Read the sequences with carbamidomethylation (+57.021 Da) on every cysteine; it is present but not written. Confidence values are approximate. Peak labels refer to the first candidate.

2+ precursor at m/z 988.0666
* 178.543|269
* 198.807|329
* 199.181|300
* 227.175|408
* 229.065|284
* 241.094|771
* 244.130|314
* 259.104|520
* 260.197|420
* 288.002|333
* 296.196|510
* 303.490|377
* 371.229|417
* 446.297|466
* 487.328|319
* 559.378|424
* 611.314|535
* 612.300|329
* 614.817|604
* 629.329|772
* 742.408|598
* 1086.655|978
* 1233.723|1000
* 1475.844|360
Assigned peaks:
ion	m/z
y13	1233.723
y12	1086.655
b6	629.329
b3-H2O	241.094
b13-H2O^2	614.817
b7	742.408
b6-H2O	611.314
b3	259.104
y4	446.297
y5	559.378
y2	260.197
int LKE	371.229
y15	1475.844
b6-NH3	612.300
int TAA	244.130
Best hit: NGSLKEIFGAGTAAVISVIK (90%)
Precursor error: +1.9 ppm
Backbone bonds with an ion: 8 of 19
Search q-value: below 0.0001
Taxon: Flavobacterium johnsoniae
Residues the ladder does not order: N1-S3, L4-K5, G9-V15, S17-V18, I19-K20

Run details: Organism(s): Flavobacterium johnsoniae UW101. Experimental condition: strain: UW101; extract: SDS-PAGE gel bands, trypsin digest. Peptides were generated by digestion with trypsin. Instrument for these spectra: Orbitrap Fusion Lumos.